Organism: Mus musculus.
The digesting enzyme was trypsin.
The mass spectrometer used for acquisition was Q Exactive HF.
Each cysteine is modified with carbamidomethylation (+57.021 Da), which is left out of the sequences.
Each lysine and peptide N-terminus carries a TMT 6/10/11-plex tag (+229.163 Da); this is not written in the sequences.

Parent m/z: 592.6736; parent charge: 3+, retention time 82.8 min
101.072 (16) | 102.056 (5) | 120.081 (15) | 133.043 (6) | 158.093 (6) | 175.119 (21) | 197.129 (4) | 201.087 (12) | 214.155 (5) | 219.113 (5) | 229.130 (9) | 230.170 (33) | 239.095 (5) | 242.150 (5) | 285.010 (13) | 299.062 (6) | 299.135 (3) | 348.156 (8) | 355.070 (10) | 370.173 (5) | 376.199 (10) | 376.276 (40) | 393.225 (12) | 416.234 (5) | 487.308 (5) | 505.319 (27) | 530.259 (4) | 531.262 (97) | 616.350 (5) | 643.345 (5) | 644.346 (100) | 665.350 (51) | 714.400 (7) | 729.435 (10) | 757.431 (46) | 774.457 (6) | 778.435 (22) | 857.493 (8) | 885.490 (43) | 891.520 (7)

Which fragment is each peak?
644.346: b4 | 531.262: b3 | 665.350: y3 | 757.431: b5 | 885.490: b6 | 376.276: y1 | 230.170: intact tag | 505.319: y2 | 778.435: y4 | 101.072: Q immonium | 729.435: a5 | 857.493: a6 | 891.520: y5 | 133.043: C(cam) immonium | 487.308: y2-H2O | 214.155: internal IQ-CO | 242.150: internal IQ | 102.056: E immonium | 416.234: b2 | 616.350: a4

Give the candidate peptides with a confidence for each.
GEDLIQILCEK
How sure: confident